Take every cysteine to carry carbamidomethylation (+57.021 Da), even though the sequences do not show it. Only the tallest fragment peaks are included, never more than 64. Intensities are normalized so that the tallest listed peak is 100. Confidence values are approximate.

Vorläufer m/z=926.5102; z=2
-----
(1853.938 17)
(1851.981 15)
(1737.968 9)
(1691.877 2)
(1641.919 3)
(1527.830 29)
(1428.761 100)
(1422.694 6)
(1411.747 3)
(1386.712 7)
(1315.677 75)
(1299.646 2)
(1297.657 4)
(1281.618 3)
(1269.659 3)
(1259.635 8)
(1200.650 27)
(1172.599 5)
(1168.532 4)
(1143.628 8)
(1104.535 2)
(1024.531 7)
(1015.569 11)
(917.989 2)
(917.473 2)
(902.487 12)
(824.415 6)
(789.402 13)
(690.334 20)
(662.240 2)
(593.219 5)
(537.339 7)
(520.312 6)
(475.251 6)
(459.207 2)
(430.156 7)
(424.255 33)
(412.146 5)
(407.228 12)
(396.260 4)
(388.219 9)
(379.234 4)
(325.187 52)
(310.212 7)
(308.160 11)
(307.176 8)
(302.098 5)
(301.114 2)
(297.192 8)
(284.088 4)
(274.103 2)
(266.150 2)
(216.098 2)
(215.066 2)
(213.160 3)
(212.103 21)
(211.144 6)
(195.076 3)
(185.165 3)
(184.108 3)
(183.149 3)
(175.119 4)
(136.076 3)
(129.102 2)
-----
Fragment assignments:
175.119 → y1+
690.334 → y6+
789.402 → y7+
902.487 → y8+
1015.569 → y9+
1143.628 → y10+
1200.650 → y11+
1315.677 → y12+
1428.761 → y13+
1527.830 → y14+
1737.968 → y16+
212.103 → b2+
325.187 → b3+
424.255 → b4+
537.339 → b5+
1411.747 → y13-NH3+
195.076 → b2-NH3+
307.176 → b3-H2O+
308.160 → b3-NH3+
407.228 → b4-NH3+
520.312 → b5-NH3+
184.108 → a2+
297.192 → a3+
396.260 → a4+
917.989 → precursor-NH3++
183.149 → int PL-CO
185.165 → int LV-CO
211.144 → int PL
213.160 → int LV
301.114 → int N[Deamidated]GQ
310.212 → int PLV
Best candidate: NPLVLN[Deamidated]GQLLVGNCLAR
ID confidence: 99%
Lower-ranked matches: none close
Molecular formula: C80H138N24O24S
Theoretical neutral mass: 1851.0037 Da
Precursor error: +1.2 ppm
Matched intensity: 76%
Backbone bonds with an ion: 12 of 16
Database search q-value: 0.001
Observed mass: 1851.006 Da

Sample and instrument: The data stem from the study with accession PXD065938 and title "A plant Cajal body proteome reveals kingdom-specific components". Sample origin: Nicotiana benthamiana. Digestion of the proteins employed trypsin. Where isotope peaks gave a fragment's charge, it was converted to its singly charged m/z.